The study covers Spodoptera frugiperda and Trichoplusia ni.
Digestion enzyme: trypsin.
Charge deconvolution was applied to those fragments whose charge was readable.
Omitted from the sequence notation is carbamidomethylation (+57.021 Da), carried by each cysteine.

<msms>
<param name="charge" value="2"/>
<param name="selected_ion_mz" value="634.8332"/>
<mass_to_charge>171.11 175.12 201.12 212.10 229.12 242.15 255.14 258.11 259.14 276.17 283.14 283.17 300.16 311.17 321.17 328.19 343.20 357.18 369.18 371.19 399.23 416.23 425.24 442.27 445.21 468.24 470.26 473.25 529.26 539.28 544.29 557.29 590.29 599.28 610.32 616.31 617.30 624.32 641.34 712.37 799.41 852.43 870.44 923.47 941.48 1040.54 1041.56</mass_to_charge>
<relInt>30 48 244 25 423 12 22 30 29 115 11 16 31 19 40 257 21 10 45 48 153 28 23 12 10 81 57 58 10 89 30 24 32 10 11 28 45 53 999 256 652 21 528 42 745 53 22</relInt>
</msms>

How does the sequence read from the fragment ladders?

The precursor has m/z 634.8332 and charge 2+, which gives a neutral mass of 1267.652 Da.

y ladder from the C-terminus, baseline water + proton = 19.018:
y1 175.12: +156.10 = R
y(n) 416.23: +241.11 = a gap, not read here
y(n) 473.25: +57.02 = G
y(n) 544.29: +71.04 = A
y(n) 641.34: +97.05 = P
y(n) 712.37: +71.03 = A
y(n) 799.41: +87.04 = S
y(n) 870.44: +71.03 = A
y(n) 941.48: +71.04 = A
y(n) 1040.54: +99.06 = V
Subtract the last y ion from the whole peptide (MH+): 228.12 = a gap consistent with D + L/I, or E + V

Stepping through the b ions from the N-terminus, beginning from a proton (1.007):
b2 229.12: +228.11 = a gap consistent with D + L/I, or E + V, or M + P
b3 328.19: +99.07 = V
b4 399.23: +71.04 = A
b5 470.26: +71.03 = A
b6 557.29: +87.03 = S

Reading, N- to C-terminus: {228.11}VAASAPAG{241.11}R (unresolved stretches are given as masses).

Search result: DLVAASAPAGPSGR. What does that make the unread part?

DL weighs 228.111, for the gap of 228.11.
PSG weighs 241.106, for the gap of 241.11.
Total: 1267.652 Da calculated, 1267.652 Da from the precursor.

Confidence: very high
What each peak is: int. VA 171.11 | y1 175.12 | a2 201.12 | b2 229.12 | int. VAA 242.15 | y7++ 321.17 | b3 328.19 | b4 399.23 | y4 416.23 | a5 442.27 | b5 470.26 | y5 473.25 | b6-H2O 539.28 | y6 544.29 | b6 557.29 | b7-H2O 610.32 | y7-NH3 624.32 | y7 641.34 | y8 712.37 | y9 799.41 | y10-H2O 852.43 | y10 870.44 | y11-H2O 923.47 | y11 941.48 | y12 1040.54